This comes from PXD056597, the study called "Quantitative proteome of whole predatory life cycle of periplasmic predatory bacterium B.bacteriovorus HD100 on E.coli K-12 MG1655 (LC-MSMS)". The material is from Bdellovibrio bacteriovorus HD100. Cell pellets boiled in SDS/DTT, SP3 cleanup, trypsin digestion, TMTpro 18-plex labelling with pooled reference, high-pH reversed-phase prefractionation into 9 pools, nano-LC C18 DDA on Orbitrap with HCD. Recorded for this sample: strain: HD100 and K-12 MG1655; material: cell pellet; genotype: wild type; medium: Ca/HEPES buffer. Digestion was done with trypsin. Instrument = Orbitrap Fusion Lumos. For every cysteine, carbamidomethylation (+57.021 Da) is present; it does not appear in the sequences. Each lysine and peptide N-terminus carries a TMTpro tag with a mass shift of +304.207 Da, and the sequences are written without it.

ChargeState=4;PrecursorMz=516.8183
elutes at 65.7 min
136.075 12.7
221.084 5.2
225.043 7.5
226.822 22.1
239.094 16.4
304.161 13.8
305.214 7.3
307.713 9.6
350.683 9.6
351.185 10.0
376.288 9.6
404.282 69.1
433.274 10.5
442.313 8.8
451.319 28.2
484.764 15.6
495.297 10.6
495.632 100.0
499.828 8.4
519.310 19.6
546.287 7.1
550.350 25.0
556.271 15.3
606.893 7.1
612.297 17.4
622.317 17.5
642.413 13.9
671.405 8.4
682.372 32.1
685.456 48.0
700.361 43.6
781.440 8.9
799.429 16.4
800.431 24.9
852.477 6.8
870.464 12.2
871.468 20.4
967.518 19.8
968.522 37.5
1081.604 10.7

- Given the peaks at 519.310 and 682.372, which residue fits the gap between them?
  gap=163.062; residue=tyrosine (Y); residue mass=163.063

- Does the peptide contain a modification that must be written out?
  No, there is none to report.

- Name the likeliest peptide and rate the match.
  DVYVAITDKK 98%

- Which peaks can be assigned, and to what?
  y1+ 451.319
y2++ 442.313
y3++ 499.828
y4++ 550.350
y5++ 606.893
y6++ 642.413
b2+ 519.310
b3+ 682.372
b4+ 781.440
b5+ 852.477
Y immonium 136.075
intact tag 305.214

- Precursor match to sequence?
  With a calculated m/z of 516.8185, the error comes to -0.4 ppm.